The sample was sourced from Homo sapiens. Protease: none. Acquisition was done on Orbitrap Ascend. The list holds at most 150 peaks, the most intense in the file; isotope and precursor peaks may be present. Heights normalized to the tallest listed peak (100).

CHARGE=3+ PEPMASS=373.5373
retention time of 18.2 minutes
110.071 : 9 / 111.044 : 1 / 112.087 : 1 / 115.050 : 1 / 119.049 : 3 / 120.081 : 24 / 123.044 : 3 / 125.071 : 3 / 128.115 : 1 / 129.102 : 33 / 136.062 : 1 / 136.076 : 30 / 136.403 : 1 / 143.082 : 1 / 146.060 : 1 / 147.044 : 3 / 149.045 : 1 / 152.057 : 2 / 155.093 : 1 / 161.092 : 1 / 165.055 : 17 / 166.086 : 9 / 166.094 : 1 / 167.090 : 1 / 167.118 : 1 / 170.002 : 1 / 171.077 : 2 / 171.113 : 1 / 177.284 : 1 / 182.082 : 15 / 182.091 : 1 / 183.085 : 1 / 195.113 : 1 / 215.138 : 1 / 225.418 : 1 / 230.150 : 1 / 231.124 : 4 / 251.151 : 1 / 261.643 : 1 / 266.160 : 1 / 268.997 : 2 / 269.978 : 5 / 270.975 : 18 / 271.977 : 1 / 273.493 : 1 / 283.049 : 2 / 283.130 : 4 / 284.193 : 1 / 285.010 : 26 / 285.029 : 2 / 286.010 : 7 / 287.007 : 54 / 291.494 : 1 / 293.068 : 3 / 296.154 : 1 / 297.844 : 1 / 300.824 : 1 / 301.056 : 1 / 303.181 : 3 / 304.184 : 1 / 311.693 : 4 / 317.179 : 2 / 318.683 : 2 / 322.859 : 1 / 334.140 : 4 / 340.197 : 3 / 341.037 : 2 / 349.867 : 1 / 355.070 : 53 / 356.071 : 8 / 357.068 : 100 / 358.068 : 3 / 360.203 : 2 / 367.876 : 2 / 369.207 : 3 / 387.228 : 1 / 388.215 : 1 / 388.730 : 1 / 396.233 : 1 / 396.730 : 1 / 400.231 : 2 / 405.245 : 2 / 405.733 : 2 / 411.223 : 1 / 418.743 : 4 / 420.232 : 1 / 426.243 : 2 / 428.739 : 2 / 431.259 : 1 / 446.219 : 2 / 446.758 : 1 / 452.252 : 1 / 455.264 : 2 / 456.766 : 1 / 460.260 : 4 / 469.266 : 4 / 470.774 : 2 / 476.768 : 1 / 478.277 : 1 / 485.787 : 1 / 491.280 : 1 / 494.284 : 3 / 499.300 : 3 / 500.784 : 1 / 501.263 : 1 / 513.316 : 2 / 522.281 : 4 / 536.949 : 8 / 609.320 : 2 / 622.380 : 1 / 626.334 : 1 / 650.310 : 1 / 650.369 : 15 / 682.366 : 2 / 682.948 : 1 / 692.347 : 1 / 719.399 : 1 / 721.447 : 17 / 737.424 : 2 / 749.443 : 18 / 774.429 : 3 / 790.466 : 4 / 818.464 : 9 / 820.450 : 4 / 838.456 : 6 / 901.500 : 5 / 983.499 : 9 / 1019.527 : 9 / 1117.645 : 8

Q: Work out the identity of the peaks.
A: 182.082 -> y(1), 283.130 -> y(2), 446.219 -> y(7)++, 1019.527 -> y(8), 499.300 -> b(4), 749.443 -> b(6), 418.743 -> b(7)++, 469.266 -> b(8)++, 501.263 -> y(8)-H2O++, 818.464 -> b(7)-H2O, 460.260 -> b(8)-H2O++, 721.447 -> a(6), 110.071 -> immonium H, 112.087 -> immonium R-NH3, 136.076 -> immonium Y, 183.085 -> y(1) iso1

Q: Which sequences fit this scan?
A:
* VKDRIHSTY - 99%

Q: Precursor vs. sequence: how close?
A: The calculated value is m/z 373.5366, and the resulting error is +1.8 ppm.